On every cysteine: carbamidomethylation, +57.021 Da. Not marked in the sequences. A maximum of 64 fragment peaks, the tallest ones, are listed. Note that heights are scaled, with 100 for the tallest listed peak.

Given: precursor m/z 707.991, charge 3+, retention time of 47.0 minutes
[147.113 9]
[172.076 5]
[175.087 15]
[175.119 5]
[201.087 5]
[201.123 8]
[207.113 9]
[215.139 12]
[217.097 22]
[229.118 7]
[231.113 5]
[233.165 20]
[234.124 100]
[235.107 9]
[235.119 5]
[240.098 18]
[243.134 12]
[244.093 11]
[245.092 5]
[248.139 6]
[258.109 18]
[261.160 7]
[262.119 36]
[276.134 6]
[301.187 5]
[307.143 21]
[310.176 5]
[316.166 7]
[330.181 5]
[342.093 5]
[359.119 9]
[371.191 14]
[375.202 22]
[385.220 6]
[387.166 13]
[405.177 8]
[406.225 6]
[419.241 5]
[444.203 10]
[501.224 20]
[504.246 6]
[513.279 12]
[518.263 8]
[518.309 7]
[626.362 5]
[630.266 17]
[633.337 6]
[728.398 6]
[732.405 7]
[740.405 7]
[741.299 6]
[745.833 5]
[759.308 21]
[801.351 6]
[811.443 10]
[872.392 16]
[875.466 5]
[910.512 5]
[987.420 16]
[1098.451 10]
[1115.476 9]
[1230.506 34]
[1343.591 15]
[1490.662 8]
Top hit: NFIEQFIDQDIEEGHCK
Posterior probability: 0.99
Alternatives: none in contention
PTMs: only the fixed ones | Formula: C92H136N24O32S | Share of listed intensity explained: 75% | Bond coverage: 15 of 16 | Protein's organism: Roseburia intestinalis | Neutral mass: 2120.951 Da
Labelled peaks: 147.11 is y1, 201.12 is int. ID-CO, 215.14 is int. IE-CO, 229.12 is int. ID, 233.17 is int. FI-CO, 234.12 is a2, 240.10 is int. EQ-H2O, 243.13 is int. IE, 244.09 is int. DQ, 245.09 is b2-NH3, 248.14 is int. QF-CO, 258.11 is int. EQ, 261.16 is int. FI, 262.12 is b2, 276.13 is int. QF, 307.14 is y2, 359.12 is int. DQD, 371.19 is int. IEQ, 375.20 is b3, 387.17 is int. EQF-H2O, 405.18 is int. EQF, 444.20 is y3, 501.22 is y4, 504.25 is b4, 518.26 is int. FIEQ, 630.27 is y5, 741.30 is y6-H2O, 745.83 is y12^2, 759.31 is y6, 801.35 is y13-NH3^2, 872.39 is y7, 987.42 is y8, 1098.45 is y9-NH3, 1115.48 is y9, 1230.51 is y10, 1343.59 is y11, 1490.66 is y12

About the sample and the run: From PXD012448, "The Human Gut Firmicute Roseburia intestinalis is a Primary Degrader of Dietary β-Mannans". The material is from Roseburia intestinalis L1-82. Protease for the digest: trypsin. Measured on Q Exactive (HCD).